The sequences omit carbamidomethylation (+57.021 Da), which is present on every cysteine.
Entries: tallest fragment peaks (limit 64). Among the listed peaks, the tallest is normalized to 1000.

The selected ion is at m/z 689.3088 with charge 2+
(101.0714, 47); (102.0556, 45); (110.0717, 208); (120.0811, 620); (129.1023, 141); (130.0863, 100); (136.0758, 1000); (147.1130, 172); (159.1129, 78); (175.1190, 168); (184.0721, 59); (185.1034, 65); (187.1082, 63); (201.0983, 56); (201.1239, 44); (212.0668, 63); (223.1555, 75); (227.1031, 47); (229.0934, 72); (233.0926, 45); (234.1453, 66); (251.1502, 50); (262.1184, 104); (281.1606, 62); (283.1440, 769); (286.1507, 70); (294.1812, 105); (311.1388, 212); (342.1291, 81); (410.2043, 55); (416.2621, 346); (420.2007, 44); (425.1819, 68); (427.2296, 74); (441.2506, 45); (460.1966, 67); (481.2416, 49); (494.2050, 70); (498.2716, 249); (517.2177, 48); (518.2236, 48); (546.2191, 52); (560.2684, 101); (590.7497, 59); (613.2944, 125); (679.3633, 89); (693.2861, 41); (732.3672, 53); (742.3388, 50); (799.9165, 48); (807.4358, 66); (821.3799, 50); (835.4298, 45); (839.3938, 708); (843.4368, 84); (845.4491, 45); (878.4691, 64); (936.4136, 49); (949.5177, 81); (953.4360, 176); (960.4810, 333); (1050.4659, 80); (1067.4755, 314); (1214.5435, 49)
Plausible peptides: {"YFNNPEDGFFK": 0.99}
Chemical formula: C66H84N14O19
Share of listed intensity explained: 65%
Bond coverage: 10 of 10
From protein: ER membrane protein complex subunit 3 (EMC3, Q9P0I2)
Protein positions: 79-89
Stretches of unproven order: none
Fragment matches:
102.0556 imm. E
120.0811 imm. F
129.1023 y_1-18
130.0863 y_1-17
136.0758 imm. Y
147.1130 y_1
201.0983 int(NN-28)
227.1031 int(PE)
229.0934 int(NN)
262.1184 int(FN)
283.1440 a_2
294.1812 y_2
311.1388 b_2
342.1291 int(PED)
420.2007 y_7^2
425.1819 b_3
441.2506 y_3
481.2416 y_4-17
498.2716 y_4
546.2191 int(PEDGF)
613.2944 y_5
693.2861 int(PEDGFF)
742.3388 y_6
821.3799 y_7-18
839.3938 y_7
936.4136 y_8-17
953.4360 y_8
1067.4755 y_9
1214.5435 y_10

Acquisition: The sample is from Homo sapiens. Sample details: run type: fraction series; strain: MHCC97H; material: cells; health: hepatocellular carcinoma; method: Q Exactive, data-dependent LC-MS/MS; fraction: fraction 6. Dissociation method: HCD.